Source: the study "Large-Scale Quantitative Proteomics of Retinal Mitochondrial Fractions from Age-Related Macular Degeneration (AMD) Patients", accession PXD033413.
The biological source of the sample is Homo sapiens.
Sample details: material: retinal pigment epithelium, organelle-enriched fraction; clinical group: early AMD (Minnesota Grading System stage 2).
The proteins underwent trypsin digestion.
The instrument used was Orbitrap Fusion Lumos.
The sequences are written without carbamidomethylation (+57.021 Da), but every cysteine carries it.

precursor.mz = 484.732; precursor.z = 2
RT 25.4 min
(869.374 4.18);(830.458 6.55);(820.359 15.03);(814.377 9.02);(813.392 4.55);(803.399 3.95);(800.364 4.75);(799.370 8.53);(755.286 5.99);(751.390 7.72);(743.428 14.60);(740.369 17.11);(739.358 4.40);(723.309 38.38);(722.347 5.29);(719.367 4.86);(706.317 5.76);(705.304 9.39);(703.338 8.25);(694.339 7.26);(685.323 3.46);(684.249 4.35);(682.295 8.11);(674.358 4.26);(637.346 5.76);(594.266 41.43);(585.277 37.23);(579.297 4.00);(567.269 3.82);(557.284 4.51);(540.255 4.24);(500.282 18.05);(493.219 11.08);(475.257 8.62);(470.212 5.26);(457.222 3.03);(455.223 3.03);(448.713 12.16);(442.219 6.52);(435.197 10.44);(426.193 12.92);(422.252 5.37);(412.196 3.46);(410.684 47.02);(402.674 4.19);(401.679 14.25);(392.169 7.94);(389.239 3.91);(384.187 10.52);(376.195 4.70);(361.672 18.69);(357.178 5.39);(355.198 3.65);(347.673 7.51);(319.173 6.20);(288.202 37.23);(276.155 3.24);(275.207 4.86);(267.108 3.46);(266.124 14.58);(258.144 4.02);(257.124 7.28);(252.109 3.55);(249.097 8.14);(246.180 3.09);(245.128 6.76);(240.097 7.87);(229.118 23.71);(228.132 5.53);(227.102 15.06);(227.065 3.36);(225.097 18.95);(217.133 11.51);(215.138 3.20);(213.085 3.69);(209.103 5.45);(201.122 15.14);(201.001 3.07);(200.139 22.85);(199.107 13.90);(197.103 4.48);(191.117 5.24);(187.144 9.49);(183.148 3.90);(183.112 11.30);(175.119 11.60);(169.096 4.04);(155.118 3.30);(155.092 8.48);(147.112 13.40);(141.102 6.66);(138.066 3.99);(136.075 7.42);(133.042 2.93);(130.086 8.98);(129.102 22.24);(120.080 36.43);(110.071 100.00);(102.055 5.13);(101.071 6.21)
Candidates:
  HQTFAHEV, probability 95%
Elemental formula: C43H61N13O13
Calculated monoisotopic mass: 967.4512 Da
Matched intensity: 30%
Precursor neutral mass: 967.449 Da
Specificity: one end was not made by the enzyme
Order not fixed by the main ion series: H1-Q2, T3-F4
Annotation: 384.187 -> y3; 455.223 -> y4; 703.338 -> y6; 266.124 -> b2; 585.277 -> b5; 361.672 -> b6++; 426.193 -> b7++; 229.118 -> y2-H2O; 685.323 -> y6-H2O; 813.392 -> y7-H2O; 814.377 -> y7-NH3; 249.097 -> b2-NH3; 567.269 -> b5-H2O; 705.304 -> b6-NH3; 557.284 -> a5; 457.222 -> internal TFAH; 101.071 -> Imm-Q; 102.055 -> Imm-E; 110.071 -> Imm-H; 120.080 -> Imm-F